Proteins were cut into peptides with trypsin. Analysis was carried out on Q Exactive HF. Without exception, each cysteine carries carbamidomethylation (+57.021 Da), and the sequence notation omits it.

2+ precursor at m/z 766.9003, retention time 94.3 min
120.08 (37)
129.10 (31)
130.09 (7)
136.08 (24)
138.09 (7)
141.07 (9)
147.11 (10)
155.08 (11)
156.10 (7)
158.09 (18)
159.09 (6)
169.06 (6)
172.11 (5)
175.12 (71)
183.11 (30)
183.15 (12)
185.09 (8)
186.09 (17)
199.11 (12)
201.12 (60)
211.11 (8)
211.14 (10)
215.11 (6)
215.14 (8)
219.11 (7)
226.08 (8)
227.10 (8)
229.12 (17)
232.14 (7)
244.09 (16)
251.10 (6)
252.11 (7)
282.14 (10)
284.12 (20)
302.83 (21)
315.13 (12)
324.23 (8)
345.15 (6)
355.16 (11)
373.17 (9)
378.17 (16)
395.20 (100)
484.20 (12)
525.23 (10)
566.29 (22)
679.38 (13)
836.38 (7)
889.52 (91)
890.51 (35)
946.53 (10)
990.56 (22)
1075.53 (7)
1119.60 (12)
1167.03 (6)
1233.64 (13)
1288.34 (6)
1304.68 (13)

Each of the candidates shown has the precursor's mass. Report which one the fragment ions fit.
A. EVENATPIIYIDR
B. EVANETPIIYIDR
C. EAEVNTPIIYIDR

The answer is EVANETPIIYIDR, option B.

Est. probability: 0.99
Assignments: 136.08 imm. Y | 158.09 y1-NH3 | 175.12 y1 | 183.15 int(PI-CO) | 186.09 int(AN) | 199.11 int(TP) | 201.12 a2 | 211.11 b2-H2O | 211.14 int(PI) | 226.08 int(NE-H2O) | 229.12 b2 | 244.09 int(NE) | 282.14 b3-H2O | 315.13 int(ANE) | 324.23 int(PII) | 525.23 b5-H2O | 566.29 y4 | 679.38 y5 | 889.52 y7 | 990.56 y8 | 1119.60 y9 | 1233.64 y10 | 1304.68 y11